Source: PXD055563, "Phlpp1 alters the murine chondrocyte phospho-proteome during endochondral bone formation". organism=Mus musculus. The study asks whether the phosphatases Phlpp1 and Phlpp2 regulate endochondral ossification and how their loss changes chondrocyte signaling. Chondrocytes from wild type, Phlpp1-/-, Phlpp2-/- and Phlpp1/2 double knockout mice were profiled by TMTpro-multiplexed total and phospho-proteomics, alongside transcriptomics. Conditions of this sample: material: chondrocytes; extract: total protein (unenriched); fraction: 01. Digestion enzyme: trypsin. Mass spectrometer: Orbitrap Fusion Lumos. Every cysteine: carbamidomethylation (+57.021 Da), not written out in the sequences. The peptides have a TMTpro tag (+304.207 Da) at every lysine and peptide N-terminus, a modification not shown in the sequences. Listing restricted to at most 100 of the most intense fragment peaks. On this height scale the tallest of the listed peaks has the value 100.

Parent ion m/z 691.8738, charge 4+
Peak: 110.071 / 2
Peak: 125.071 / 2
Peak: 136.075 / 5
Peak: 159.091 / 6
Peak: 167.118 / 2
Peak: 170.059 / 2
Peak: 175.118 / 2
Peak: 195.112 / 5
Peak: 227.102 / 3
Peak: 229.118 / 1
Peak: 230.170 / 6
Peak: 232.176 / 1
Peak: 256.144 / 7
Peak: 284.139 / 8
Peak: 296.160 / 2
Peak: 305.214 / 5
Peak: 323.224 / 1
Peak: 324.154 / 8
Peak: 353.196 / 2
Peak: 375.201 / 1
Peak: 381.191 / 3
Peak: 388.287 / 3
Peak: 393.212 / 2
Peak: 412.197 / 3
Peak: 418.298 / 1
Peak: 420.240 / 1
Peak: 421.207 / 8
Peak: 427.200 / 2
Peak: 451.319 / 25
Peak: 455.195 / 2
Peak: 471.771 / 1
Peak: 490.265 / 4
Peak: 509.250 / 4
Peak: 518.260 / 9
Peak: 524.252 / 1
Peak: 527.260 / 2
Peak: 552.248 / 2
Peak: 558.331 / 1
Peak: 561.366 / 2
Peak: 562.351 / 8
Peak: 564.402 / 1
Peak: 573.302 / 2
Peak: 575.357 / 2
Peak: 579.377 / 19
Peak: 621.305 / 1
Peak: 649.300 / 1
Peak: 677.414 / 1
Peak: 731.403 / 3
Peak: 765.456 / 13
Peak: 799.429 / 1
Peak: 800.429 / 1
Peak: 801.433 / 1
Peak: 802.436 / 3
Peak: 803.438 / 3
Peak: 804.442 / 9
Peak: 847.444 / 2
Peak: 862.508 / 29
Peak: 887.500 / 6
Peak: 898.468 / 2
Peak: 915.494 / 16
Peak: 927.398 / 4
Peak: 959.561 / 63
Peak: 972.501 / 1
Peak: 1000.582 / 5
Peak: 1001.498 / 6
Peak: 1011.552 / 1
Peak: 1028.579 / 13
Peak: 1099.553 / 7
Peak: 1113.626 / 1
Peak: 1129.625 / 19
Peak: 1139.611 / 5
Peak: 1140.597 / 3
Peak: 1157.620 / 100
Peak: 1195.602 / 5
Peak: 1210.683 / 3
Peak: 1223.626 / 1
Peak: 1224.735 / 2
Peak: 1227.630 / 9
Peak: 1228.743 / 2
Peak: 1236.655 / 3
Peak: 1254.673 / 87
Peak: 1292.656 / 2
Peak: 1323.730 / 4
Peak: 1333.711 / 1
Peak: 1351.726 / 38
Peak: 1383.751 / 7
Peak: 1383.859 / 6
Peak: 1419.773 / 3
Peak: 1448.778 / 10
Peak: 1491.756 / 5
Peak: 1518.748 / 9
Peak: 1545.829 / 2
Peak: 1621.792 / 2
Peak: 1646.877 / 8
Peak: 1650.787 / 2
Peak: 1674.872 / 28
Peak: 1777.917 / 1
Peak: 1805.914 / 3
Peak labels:
159.091,W immonium
167.118,internal PP-CO
195.112,internal PP
227.102,internal EP
256.144,internal PW-CO
284.139,internal PW
305.214,whole tag
324.154,internal EPP
381.191,internal PPW
412.197,internal PWQ
421.207,internal EPPP
451.319,y1
455.195,internal PPEM
471.771,y5-NH3++
509.250,internal PPWQ
518.260,internal PPPPE
552.248,internal PPPEM
558.331,b3-NH3
561.366,y2-H2O
562.351,y2-NH3
575.357,b3
579.377,y2
649.300,internal PPPPEM
765.456,y3
862.508,y4
887.500,a6
898.468,b6-NH3
915.494,b6
959.561,y5
1000.582,a7
1011.552,b7-NH3
1028.579,b7
1129.625,a8
1139.611,b8-H2O
1140.597,b8-NH3
1157.620,b8
1236.655,b9-H2O
1254.673,b9
1323.730,a10
1333.711,b10-H2O
1351.726,b10
1448.778,b11
1545.829,b12
1646.877,a13
1674.872,b13
1777.917,a14
1805.914,b14
Putative IDs: {"GGRPNEIEPPPPEMPPWQK": "99%"}
PTMs: only the fixed ones; Calculated monoisotopic mass: 2763.4664 Da; Explained intensity: 80%; Bonds covered: 14 of 18; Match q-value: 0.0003; Observed mass: 2763.466 Da; Stretches of unproven order: G1-R3, P4-E6